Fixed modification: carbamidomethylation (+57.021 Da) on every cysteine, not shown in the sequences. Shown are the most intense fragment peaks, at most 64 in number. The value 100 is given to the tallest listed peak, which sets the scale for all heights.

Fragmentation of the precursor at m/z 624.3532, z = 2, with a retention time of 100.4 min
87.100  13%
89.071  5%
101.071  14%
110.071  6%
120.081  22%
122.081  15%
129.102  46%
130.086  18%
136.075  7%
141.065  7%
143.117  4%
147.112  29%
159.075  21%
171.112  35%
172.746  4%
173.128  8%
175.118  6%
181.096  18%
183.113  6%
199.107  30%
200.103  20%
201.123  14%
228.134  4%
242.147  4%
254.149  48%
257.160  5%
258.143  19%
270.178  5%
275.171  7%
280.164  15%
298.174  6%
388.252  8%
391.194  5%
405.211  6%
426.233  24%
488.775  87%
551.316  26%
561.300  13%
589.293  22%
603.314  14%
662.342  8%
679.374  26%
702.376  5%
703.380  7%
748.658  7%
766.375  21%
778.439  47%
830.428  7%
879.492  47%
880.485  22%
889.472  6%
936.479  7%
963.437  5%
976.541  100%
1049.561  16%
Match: ASIPTVQYLQK, 99%
Modified residues: none | Error: -0.2 ppm | Share of listed intensity explained: 77% | Bonds covered: 9 of 10 | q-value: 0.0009
Fragment matches: 101.071 imm(Q), 129.102 y1-H2O, 130.086 y1-NH3, 136.075 imm(Y), 141.065 b2-H2O, 147.112 y1, 159.075 b2, 171.112 internal PT-CO, 173.128 internal SI-CO, 181.096 internal PT-H2O, 183.113 internal SI-H2O, 199.107 internal PT, 201.123 internal SI, 228.134 internal VQ, 242.147 internal LQ, 254.149 b3-H2O, 257.160 y2-H2O, 258.143 y2-NH3, 275.171 y2, 280.164 internal SIP-H2O, 298.174 internal SIP, 388.252 y3, 391.194 internal VQY, 405.211 internal QYL, 426.233 internal PTVQ, 488.775 y8^2, 551.316 y4, 589.293 internal PTVQY, 662.342 y5-NH3, 679.374 y5, 702.376 internal PTVQYL, 778.439 y6, 879.492 y7, 976.541 y8

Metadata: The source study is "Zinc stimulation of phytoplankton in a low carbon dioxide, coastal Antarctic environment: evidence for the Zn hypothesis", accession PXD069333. Sample conditions: organism: marine phytoplankton community (marine metagenome); material: seawater particulate biomass on GFF filter; setting: coastal Antarctic surface ocean, shipboard incubation; treatment: iron + zinc. Protein digestion was performed with trypsin. Recorded on Orbitrap Fusion.